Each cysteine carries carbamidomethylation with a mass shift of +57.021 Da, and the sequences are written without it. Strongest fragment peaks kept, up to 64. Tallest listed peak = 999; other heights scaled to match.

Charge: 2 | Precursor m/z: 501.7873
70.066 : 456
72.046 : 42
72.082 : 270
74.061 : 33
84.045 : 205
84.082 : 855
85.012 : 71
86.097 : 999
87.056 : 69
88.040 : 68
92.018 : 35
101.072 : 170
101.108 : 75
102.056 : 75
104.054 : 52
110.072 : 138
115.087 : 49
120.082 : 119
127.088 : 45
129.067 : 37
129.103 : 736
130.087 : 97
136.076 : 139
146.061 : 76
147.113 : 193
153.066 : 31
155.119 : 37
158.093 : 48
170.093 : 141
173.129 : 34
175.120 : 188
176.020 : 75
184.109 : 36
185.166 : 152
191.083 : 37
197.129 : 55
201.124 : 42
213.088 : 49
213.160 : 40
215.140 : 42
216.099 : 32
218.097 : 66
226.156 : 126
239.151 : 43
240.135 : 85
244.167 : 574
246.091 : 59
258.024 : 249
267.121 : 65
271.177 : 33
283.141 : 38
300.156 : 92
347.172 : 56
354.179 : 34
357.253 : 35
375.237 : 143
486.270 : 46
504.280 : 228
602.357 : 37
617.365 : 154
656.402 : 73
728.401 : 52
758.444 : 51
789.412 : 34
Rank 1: KW(diox)ADILPK
ID confidence: 80%
Lower-ranked matches: none of these [20%]
Marked peaks:
70.066 : 456 (imm(P))
72.046 : 42 (unknown)
72.082 : 270 (unknown)
74.061 : 33 (unknown)
84.045 : 205 (unknown)
84.082 : 855 (imm(K-NH3))
85.012 : 71 (unknown)
86.097 : 999 (imm(L/I))
87.056 : 69 (unknown)
88.040 : 68 (imm(D))
92.018 : 35 (unknown)
101.072 : 170 (unknown)
101.108 : 75 (a1)
102.056 : 75 (unknown)
104.054 : 52 (unknown)
110.072 : 138 (unknown)
115.087 : 49 (unknown)
120.082 : 119 (unknown)
127.088 : 45 (unknown)
129.067 : 37 (unknown)
129.103 : 736 (y1-H2O)
130.087 : 97 (y1-NH3)
136.076 : 139 (unknown)
146.061 : 76 (unknown)
147.113 : 193 (y1)
153.066 : 31 (unknown)
155.119 : 37 (unknown)
158.093 : 48 (unknown)
170.093 : 141 (unknown)
173.129 : 34 (unknown)
175.120 : 188 (unknown)
176.020 : 75 (unknown)
184.109 : 36 (unknown)
185.166 : 152 (unknown)
191.083 : 37 (unknown)
197.129 : 55 (unknown)
201.124 : 42 (unknown)
213.088 : 49 (unknown)
213.160 : 40 (unknown)
215.140 : 42 (unknown)
216.099 : 32 (unknown)
218.097 : 66 (unknown)
226.156 : 126 (y2-H2O)
239.151 : 43 (unknown)
240.135 : 85 (unknown)
244.167 : 574 (y2)
246.091 : 59 (unknown)
258.024 : 249 (unknown)
267.121 : 65 (b4++)
271.177 : 33 (unknown)
283.141 : 38 (unknown)
300.156 : 92 (int. ADI)
347.172 : 56 (b2)
354.179 : 34 (unknown)
357.253 : 35 (y3)
375.237 : 143 (unknown)
486.270 : 46 (unknown)
504.280 : 228 (unknown)
602.357 : 37 (unknown)
617.365 : 154 (unknown)
656.402 : 73 (y6)
728.401 : 52 (unknown)
758.444 : 51 (unknown)
789.412 : 34 (unknown)

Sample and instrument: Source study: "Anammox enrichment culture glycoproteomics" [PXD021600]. Organisms in this study: Candidatus Kuenenia stuttgartensis and Candidatus Brocadia sapporoensis. Experimental condition: material: enrichment culture biomass. The peptides come from proteins digested with trypsin. Mass spectrometer Q Exactive, fragmentation HCD.